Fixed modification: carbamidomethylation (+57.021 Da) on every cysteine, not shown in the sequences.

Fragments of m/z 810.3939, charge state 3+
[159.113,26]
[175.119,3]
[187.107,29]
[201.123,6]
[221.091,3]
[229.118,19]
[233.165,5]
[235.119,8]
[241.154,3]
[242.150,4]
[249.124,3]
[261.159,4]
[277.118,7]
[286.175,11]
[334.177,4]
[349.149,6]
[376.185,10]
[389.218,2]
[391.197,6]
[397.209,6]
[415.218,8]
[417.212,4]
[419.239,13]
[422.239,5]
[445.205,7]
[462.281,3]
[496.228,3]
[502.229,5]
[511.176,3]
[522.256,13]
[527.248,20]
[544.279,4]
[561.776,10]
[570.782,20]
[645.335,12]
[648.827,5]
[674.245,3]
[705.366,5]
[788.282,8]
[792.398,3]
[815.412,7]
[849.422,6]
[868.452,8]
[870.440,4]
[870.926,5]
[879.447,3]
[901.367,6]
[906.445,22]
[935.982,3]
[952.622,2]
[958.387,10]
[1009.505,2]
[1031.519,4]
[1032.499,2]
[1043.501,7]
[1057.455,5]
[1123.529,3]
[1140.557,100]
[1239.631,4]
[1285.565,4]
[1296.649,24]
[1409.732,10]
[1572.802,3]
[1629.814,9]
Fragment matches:
422.239: y3 +FQK
868.452: y7
1031.519: y8 +Y
511.176: b4
674.245: b5 +Y
788.282: b6 +N
901.367: b7 +I
958.387: b8 +G
1057.455: b9 +V
1285.565: b11 +LD
Proposed peptide: DHEEYNIGVLDIYGFEIFQK, probability 90%
Chemical formula: C113H161N25O35 | Calculated mass: 2428.1587 Da | Precursor mass error: +0.5 ppm | Explained intensity: 10% | Cleavages seen: 10 of 19 | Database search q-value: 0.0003 | From protein: Unconventional myosin-Ie (MYO1E, Q12965) | Observed mass: 2428.160 Da | Order not shown by the fragments: D1-E4, L10-D11, G14-I17, F18-K20

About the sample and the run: Species of origin: Homo sapiens. Recorded for this sample: material: cells; extract: streptavidin pull-down of biotinylated proteins. Proteolysis: trypsin. Recorded on Q Exactive HF. Charge deconvolution was applied to those fragments whose charge was readable.